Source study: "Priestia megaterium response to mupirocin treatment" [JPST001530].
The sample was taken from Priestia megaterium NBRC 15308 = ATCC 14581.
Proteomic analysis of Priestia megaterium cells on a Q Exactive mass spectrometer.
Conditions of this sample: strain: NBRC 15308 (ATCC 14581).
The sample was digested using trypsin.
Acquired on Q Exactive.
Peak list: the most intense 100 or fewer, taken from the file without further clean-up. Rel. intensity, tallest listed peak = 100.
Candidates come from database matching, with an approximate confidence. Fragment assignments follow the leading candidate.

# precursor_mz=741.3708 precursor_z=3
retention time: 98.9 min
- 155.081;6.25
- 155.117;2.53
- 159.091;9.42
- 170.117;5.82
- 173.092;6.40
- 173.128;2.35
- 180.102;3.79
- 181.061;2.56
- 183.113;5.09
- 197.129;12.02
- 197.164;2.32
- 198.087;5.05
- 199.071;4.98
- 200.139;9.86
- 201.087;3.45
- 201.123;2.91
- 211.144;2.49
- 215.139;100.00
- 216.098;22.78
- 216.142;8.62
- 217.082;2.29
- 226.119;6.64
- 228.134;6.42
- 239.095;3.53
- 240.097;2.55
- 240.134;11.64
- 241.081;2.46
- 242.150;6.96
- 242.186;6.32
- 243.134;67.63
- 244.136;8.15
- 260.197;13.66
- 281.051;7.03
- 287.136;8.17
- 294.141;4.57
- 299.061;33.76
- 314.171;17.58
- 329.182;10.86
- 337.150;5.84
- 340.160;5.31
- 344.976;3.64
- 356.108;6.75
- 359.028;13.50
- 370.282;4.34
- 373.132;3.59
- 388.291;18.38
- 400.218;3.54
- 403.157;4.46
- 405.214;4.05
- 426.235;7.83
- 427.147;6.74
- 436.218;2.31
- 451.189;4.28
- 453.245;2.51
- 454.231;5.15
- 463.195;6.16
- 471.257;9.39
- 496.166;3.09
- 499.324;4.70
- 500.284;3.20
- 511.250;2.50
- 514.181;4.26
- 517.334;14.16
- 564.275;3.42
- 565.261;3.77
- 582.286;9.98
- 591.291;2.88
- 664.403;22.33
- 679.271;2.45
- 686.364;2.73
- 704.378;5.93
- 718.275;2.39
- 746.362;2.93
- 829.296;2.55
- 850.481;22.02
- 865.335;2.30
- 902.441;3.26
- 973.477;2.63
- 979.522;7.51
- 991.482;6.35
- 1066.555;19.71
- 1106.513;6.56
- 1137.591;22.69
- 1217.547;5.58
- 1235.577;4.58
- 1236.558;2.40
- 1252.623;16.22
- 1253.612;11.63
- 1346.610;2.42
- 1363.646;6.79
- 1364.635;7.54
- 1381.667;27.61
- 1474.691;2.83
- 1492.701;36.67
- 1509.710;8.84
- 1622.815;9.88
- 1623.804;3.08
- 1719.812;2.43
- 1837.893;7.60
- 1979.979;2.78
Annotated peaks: y2 +LK at 260.20 | y3 +K at 388.29 | y4 +E at 517.33 | y5 +F at 664.40 | y6 +W at 850.48 | y7 +E at 979.52 | y8 +S at 1066.56 | y9 +A at 1137.59 | y10 +D at 1252.62 | y11 +E at 1381.67 | y12 +Q at 1509.71 | y13 +L at 1622.82 | y15 +TN at 1837.89 | y17 +AA at 1979.98 | b2 +LE at 243.13 | b3 +A at 314.17 | y2-H2O at 242.19 | y3-H2O at 370.28 | y4-H2O at 499.32 | y11-H2O at 1363.65 | y11-NH3 at 1364.64 | y12-NH3 at 1492.70 | y12-H2O++ at 746.36 | y14-NH3 at 1719.81 | b6-H2O at 582.29 | a2 at 215.14 | int. AT-H2O at 155.08 | int. AT at 173.09 | int. TN-H2O at 198.09 | int. SE-H2O at 199.07 | int. NL-CO at 200.14 | int. EA at 201.09 | int. TN at 216.10 | int. SE at 217.08 | int. NL at 228.13 | int. LQ at 242.15 | int. ATN at 287.14 | int. TNL at 329.18 | int. QED at 373.13 | int. ATNL at 400.22 | int. FEK at 405.21 | int. EWF at 463.20 | int. WFEK at 591.29 | immonium W at 159.09 | a2 13C at 216.14 | b2 13C at 244.14
Candidates, best first:
#1 LEAATNLQEDASEWFEKLK (0.99)
Modified residues: none
Calculated monoisotopic mass: 2221.0903 Da
Explained intensity: 69%
Protein match: Cysteine--tRNA ligase (cysS, A0A0B6AD75)
Residues: 330-348
Precursor neutral mass: 2221.091 Da
Order not fixed by the main ion series: L1-E2, T5-N6, L18-K19